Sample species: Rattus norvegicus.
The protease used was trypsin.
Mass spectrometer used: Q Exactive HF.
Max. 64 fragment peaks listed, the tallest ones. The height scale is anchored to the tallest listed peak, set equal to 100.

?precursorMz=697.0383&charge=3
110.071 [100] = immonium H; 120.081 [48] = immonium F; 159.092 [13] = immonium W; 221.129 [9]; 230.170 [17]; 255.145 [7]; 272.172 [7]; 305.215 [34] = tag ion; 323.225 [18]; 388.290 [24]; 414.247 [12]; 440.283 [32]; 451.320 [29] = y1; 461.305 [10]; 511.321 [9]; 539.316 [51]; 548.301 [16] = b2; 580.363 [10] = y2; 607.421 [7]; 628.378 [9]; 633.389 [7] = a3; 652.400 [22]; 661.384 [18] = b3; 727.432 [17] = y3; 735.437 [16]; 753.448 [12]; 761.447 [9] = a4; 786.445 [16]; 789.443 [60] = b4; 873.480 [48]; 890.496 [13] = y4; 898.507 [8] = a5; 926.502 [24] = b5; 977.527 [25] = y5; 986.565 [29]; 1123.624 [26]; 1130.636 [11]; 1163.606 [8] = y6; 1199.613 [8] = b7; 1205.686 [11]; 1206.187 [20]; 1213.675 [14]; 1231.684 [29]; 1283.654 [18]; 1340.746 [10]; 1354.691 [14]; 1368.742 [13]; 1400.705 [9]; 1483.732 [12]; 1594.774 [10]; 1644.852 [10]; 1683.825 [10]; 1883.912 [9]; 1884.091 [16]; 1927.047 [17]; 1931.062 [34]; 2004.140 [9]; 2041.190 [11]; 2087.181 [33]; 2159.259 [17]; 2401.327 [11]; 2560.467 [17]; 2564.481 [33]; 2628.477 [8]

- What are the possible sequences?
  (+304.21)-ENLQHWSYFEK(+304.21) (99%)

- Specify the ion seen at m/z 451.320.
  The m/z 451.320 peak is y1, meaning the last residue (K), charge 1+.

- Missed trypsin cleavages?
  Missed cleavages: none.

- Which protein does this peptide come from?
  ADP-ribosylhydrolase ARH1 (Adprh, Q02589), residues 220 to 230.

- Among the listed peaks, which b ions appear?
  b2, b3, b4, b5 and b7.